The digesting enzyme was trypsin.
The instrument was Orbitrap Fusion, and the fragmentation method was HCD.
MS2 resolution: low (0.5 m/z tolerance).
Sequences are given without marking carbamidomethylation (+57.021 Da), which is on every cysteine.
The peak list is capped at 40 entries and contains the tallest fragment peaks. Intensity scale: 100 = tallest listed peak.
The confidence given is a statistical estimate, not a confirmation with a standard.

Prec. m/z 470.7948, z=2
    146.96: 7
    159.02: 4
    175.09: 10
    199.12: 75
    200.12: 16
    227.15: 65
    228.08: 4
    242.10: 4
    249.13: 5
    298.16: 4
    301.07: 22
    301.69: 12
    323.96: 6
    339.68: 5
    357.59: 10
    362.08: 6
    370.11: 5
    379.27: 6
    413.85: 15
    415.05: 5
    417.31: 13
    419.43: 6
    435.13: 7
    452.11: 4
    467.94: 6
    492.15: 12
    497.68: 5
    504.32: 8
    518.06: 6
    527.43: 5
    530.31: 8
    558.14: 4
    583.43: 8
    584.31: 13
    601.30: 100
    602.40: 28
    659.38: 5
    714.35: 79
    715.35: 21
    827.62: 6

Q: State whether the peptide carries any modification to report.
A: No, there is none to report.

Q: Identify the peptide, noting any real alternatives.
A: LILPSLER (confidence 99%)

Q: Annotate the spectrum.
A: 175.09 (y1) | 199.12 (a2) | 227.15 (b2) | 301.07 (y5(2+)) | 357.59 (y6(2+)) | 417.31 (y3) | 504.32 (y4) | 584.31 (y5-17) | 601.30 (y5) | 602.40 (y5 isotope) | 714.35 (y6) | 715.35 (y6 isotope)

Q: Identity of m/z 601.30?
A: The ion y5 accounts for m/z 601.30: the last 5 residues (PSLER), charge 1+.

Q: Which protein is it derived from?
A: Tex-like protein N-terminal domain protein (HMPREF0389_01347, D6GTA9), residues 273 to 280.

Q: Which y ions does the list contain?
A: y1, y3, y4, y5 and y6.

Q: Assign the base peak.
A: m/z 601.30 is assigned as y5, that is, the last 5 residues (PSLER), charge 1+.